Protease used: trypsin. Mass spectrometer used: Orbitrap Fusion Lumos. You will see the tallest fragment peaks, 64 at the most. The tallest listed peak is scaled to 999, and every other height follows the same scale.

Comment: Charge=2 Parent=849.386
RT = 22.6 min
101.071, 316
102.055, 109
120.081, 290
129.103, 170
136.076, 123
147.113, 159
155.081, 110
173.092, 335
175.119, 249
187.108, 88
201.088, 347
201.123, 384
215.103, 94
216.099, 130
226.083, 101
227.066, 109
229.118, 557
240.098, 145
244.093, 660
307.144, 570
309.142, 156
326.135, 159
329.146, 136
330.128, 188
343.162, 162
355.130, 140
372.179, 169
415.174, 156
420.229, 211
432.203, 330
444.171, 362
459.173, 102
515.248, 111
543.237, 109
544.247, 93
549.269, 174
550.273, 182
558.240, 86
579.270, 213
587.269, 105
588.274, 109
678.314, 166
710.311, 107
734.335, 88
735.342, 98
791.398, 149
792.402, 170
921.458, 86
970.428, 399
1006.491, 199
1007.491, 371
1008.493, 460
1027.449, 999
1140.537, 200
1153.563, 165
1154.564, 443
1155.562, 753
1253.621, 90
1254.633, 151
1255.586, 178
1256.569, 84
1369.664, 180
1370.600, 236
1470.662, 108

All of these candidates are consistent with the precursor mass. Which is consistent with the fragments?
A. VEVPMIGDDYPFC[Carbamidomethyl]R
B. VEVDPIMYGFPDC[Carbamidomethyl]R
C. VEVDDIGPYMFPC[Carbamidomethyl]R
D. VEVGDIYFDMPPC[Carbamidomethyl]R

C.

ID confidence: confident
Ions assigned: 102.055 = immonium E, 120.081 = immonium F, 136.076 = immonium Y, 175.119 = y1, 201.123 = a2, 229.118 = b2, 330.128 = internal VDD, 415.174 = y3-NH3, 432.203 = y3, 459.173 = internal EVDD, 558.240 = b5, 579.270 = y4, 710.311 = y5, 970.428 = y7, 1027.449 = y8, 1140.537 = y9